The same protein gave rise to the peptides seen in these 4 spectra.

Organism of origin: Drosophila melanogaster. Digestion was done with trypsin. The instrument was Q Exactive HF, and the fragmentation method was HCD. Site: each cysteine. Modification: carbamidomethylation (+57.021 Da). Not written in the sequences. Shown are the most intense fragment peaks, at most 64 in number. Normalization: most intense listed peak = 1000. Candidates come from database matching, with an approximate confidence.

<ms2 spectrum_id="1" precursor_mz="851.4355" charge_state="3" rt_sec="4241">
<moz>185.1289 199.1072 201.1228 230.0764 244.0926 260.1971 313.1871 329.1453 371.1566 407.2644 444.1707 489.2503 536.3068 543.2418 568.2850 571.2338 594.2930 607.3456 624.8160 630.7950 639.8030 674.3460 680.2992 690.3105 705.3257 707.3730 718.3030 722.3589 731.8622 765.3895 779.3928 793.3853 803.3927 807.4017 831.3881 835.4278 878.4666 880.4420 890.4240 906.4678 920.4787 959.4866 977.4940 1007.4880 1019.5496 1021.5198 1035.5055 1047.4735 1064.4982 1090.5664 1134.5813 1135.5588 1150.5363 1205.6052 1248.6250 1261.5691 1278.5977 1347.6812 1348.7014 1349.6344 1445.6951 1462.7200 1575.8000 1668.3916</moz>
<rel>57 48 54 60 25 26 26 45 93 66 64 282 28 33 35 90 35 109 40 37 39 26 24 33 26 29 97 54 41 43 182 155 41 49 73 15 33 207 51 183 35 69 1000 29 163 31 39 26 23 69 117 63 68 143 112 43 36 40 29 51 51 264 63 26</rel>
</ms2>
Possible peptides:
- LAQDDLHIIDNVDIPTGDAEFLK (confidence 0.98)
Assigned peaks:
| m/z | ion |
|---|---|
| 185.1289 | b2 |
| 199.1072 | internal PT |
| 230.0764 | internal DN |
| 244.0926 | internal QD |
| 260.1971 | y2 |
| 313.1871 | b3 |
| 329.1453 | internal DNV |
| 371.1566 | internal PTGD |
| 407.2644 | y3 |
| 444.1707 | internal DNVD |
| 489.2503 | y9++ |
| 536.3068 | y4 |
| 543.2418 | b5 |
| 571.2338 | internal PTGDAE |
| 607.3456 | y5 |
| 624.8160 | b11++ |
| 674.3460 | b12++ |
| 731.8622 | b13++ |
| 765.3895 | a7 |
| 779.3928 | y7 |
| 793.3853 | b7 |
| 880.4420 | y8 |
| 906.4678 | b8 |
| 959.4866 | y9-H2O |
| 977.4940 | y9 |
| 1019.5496 | b9 |
| 1090.5664 | y10 |
| 1134.5813 | b10 |
| 1205.6052 | y11 |
| 1248.6250 | b11 |
| 1347.6812 | b12 |
| 1445.6951 | b13-NH3 |
| 1462.7200 | b13 |
| 1575.8000 | b14 |

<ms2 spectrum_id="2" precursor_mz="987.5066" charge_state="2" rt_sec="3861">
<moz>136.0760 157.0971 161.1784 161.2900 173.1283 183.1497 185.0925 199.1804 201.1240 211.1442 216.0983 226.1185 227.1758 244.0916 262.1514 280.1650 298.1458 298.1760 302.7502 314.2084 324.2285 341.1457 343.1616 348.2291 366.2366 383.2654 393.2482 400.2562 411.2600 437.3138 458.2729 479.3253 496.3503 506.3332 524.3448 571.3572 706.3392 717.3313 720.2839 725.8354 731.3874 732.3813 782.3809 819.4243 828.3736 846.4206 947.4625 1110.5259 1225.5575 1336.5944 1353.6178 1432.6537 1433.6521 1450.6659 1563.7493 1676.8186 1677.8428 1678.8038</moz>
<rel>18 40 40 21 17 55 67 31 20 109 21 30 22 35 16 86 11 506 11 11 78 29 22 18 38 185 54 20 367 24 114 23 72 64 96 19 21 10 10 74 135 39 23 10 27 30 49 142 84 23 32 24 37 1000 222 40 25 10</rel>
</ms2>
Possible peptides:
- SPLILPQDYTDCLPVSR (confidence 0.99)
Assigned peaks:
| m/z | ion |
|---|---|
| 136.0760 | imm. Y |
| 157.0971 | a2 |
| 183.1497 | internal PL-CO |
| 185.0925 | b2 |
| 199.1804 | internal LI-CO |
| 211.1442 | internal PL |
| 216.0983 | internal QD-CO |
| 226.1185 | internal PQ |
| 227.1758 | internal LI |
| 244.0916 | internal QD |
| 262.1514 | y2 |
| 280.1650 | b3-H2O |
| 298.1760 | b3 |
| 324.2285 | internal PLI |
| 341.1457 | internal PQD |
| 383.2654 | a4 |
| 393.2482 | b4-H2O |
| 411.2600 | b4 |
| 437.3138 | internal PLIL |
| 458.2729 | y4 |
| 496.3503 | a5 |
| 506.3332 | b5-H2O |
| 524.3448 | b5 |
| 571.3572 | y5 |
| 720.2839 | internal PQDYTD |
| 725.8354 | y12++ |
| 731.3874 | y6 |
| 782.3809 | y13++ |
| 846.4206 | y7 |
| 947.4625 | y8 |
| 1110.5259 | y9 |
| 1225.5575 | y10 |
| 1336.5944 | y11-NH3 |
| 1353.6178 | y11 |
| 1432.6537 | y12-H2O |
| 1433.6521 | y12-H2O isotope |
| 1450.6659 | y12 |
| 1563.7493 | y13 |

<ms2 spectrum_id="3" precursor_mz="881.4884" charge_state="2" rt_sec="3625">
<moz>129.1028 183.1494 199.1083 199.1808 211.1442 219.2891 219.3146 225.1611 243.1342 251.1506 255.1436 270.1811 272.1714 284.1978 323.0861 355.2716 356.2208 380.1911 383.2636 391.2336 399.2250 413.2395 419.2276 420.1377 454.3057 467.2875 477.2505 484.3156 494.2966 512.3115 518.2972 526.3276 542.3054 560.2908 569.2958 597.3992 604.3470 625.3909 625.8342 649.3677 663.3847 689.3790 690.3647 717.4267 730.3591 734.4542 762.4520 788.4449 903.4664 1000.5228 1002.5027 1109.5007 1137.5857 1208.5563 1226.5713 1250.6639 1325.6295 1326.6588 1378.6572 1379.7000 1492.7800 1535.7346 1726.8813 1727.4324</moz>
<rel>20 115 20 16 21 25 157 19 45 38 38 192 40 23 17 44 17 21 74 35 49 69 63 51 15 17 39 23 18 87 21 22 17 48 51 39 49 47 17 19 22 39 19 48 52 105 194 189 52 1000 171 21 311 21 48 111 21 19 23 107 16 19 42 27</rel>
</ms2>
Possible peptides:
- VGLIELHPDVFAAQPR (confidence 0.99)
Assigned peaks:
| m/z | ion |
|---|---|
| 129.1028 | a2 |
| 243.1342 | internal IE |
| 251.1506 | internal LH |
| 255.1436 | y2-NH3 |
| 270.1811 | b3 |
| 272.1714 | y2 |
| 284.1978 | internal GLI |
| 355.2716 | a4 |
| 356.2208 | internal LIE |
| 380.1911 | internal ELH |
| 383.2636 | b4 |
| 413.2395 | internal GLIE |
| 484.3156 | a5 |
| 494.2966 | b5-H2O |
| 512.3115 | b5 |
| 542.3054 | y5 |
| 560.2908 | y10-H2O++ |
| 569.2958 | y10++ |
| 597.3992 | a6 |
| 625.3909 | b6 |
| 625.8342 | y11++ |
| 689.3790 | y6 |
| 690.3647 | y12++ |
| 734.4542 | a7 |
| 762.4520 | b7 |
| 788.4449 | y7 |
| 903.4664 | y8 |
| 1000.5228 | y9 |
| 1137.5857 | y10 |
| 1250.6639 | y11 |
| 1379.7000 | y12 |
| 1492.7800 | y13 |

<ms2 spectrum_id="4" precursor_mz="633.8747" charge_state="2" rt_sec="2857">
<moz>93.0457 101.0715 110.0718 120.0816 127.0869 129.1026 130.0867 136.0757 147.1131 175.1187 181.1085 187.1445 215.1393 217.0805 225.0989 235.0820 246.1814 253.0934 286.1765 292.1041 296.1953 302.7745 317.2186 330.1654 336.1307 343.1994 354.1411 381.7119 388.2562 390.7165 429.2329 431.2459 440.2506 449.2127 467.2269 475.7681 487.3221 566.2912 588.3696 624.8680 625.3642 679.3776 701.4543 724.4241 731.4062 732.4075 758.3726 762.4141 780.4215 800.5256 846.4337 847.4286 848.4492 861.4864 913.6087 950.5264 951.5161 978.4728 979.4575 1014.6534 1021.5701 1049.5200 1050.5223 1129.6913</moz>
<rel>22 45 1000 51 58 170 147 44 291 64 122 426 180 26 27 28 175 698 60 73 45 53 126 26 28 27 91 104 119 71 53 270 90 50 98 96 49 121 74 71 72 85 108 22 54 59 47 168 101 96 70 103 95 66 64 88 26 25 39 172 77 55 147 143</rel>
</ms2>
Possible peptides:
- HDTLVLTVAAVK (confidence 0.99)
Assigned peaks:
| m/z | ion |
|---|---|
| 110.0718 | imm. H |
| 129.1026 | y1-H2O |
| 130.0867 | y1-NH3 |
| 147.1131 | y1 |
| 187.1445 | internal TL-CO |
| 215.1393 | internal TL |
| 217.0805 | internal DT |
| 225.0989 | a2 |
| 235.0820 | b2-H2O |
| 246.1814 | y2 |
| 253.0934 | b2 |
| 286.1765 | y6-NH3++ |
| 317.2186 | y3 |
| 330.1654 | internal DTL |
| 336.1307 | b3-H2O |
| 343.1994 | internal TVAA |
| 354.1411 | b3 |
| 381.7119 | b7-H2O++ |
| 388.2562 | y4 |
| 390.7165 | b7++ |
| 429.2329 | internal DTLV |
| 431.2459 | b8-H2O++ |
| 440.2506 | b8++ |
| 449.2127 | b4-H2O |
| 467.2269 | b4 |
| 475.7681 | b9++ |
| 487.3221 | y5 |
| 566.2912 | b5 |
| 588.3696 | y6 |
| 624.8680 | prec-H2O++ |
| 625.3642 | prec-NH3++ |
| 679.3776 | b6 |
| 701.4543 | y7 |
| 762.4141 | b7-H2O |
| 780.4215 | b7 |
| 800.5256 | y8 |
| 861.4864 | b8-H2O |
| 913.6087 | y9 |
| 950.5264 | b9 |
| 1014.6534 | y10 |
| 1021.5701 | b10 |
| 1129.6913 | y11 |

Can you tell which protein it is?
Large ribosomal subunit protein uL4m (mRpL4, Q9V3D0).

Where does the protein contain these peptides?
SPLILPQDYTDCLPVSR (45-61), VGLIELHPDVFAAQPR (80-95), LAQDDLHIIDNVDIPTGDAEFLK (185-207), HDTLVLTVAAVK (258-269).

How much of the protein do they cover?
Of the 296 residues in the protein, the peptides cover 68, or 23%.